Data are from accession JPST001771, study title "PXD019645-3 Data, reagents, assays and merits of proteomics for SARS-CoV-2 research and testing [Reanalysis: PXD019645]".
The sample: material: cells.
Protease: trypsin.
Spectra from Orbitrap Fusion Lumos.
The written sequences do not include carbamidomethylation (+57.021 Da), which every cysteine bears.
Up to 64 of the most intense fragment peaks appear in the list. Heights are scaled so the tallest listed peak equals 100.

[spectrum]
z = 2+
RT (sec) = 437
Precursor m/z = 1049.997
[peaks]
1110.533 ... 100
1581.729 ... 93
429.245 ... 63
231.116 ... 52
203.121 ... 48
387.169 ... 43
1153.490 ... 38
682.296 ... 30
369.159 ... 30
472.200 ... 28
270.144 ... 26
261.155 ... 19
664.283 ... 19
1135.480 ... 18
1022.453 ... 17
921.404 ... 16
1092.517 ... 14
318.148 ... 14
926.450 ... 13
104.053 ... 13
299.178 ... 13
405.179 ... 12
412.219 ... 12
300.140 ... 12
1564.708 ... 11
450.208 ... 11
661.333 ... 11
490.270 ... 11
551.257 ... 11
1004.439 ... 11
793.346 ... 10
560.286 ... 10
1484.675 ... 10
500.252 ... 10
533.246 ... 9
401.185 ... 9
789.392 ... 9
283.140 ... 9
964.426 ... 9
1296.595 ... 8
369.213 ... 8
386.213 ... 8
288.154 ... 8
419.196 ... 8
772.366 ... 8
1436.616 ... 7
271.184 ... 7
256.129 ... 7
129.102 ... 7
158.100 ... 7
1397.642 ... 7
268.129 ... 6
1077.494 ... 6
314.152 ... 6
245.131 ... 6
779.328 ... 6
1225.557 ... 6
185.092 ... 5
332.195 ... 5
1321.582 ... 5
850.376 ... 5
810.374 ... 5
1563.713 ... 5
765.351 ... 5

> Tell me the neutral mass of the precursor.
2097.979 Da, calculated as (m/z − 1.00728) × 2.

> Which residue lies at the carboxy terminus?
Lysine (K).

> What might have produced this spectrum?
1) MVSSLPSTADPSHQTMPANK	almost certain, 99%

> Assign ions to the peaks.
{"261.155": "y2", "332.195": "y3", "429.245": "y4", "560.286": "y5", "661.333": "y6", "789.392": "y7", "926.450": "y8", "1110.533": "y10", "1225.557": "y11", "1296.595": "y12", "1397.642": "y13", "1484.675": "y14", "1581.729": "y15", "231.116": "b2", "318.148": "b3", "405.179": "b4", "129.102": "y1-H2O", "412.219": "y4-NH3", "772.366": "y7-NH3", "1092.517": "y10-H2O", "1563.713": "y15-H2O", "1564.708": "y15-NH3", "300.140": "b3-H2O", "387.169": "b4-H2O", "500.252": "b5-H2O", "203.121": "a2", "185.092": "PS internal", "270.144": "SSL-H2O internal", "283.140": "PAN internal", "288.154": "SSL internal", "401.185": "TMPA internal", "450.208": "PSHQ internal", "472.200": "PSTAD internal", "551.257": "PSHQT internal", "682.296": "PSHQTM internal", "104.053": "imm M"}

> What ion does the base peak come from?
The ion observed at m/z 1110.533 is y10. It represents the last 10 residues (PSHQTMPANK), charge 1+.

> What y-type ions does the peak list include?
y2, y3, y4, y5, y6, y7, y8, y10, y11, y12, y13, y14 and y15.

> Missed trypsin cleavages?
The peptide contains none.

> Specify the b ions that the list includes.
b2, b3 and b4.